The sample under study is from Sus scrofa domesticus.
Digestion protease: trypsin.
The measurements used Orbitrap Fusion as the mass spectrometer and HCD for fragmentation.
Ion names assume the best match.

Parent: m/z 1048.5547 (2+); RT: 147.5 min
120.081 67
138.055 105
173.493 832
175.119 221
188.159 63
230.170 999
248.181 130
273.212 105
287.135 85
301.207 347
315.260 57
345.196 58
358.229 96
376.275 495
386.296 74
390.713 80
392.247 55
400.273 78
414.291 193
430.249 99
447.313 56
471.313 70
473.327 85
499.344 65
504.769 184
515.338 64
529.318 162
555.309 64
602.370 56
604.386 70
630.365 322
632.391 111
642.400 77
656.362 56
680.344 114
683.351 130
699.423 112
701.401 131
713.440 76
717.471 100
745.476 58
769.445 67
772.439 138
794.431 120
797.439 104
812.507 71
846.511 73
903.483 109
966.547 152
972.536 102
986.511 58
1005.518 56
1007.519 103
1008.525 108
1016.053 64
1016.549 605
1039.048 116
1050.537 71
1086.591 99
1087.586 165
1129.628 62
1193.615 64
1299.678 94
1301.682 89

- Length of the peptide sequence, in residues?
  A total of 14 residues.

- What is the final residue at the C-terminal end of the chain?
  Lysine, i.e. K.

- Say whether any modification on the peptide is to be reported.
  Yes. To report: a TMT 6/10/11-plex tag on the N-terminus, oxidation on M8, succinylation on K13 and a TMT 6/10/11-plex tag on K14.

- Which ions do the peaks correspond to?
  230.170 [whole tag] | 273.212 [a1] | 301.207 [b1] | 376.275 [y1] | 386.296 [a2] | 414.291 [b2] | 515.338 [b3] | 602.370 [a4] | 604.386 [y2] | 630.365 [b4] | 701.401 [b5] | 717.471 [y3] | 772.439 [b6] | 846.511 [y4] | 903.483 [b7] | 986.511 [b8-CH4SO] | 1016.549 [parent-CH4SO++] | 1129.628 [y7-CH4SO]

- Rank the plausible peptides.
  [TMT6plex]-AITDAAMM[Oxidation]AEELK[Succinyl]K[TMT6plex] 0.90

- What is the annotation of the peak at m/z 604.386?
  m/z 604.386, ion y2, the last 2 residues (KK), charge 1+.

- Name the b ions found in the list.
  b1, b2, b3, b4, b5, b6 and b7.

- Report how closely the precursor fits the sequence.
  Against the calculated m/z of 1048.5546, the error is +0.1 ppm.

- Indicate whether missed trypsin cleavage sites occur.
  Missed cleavages: none.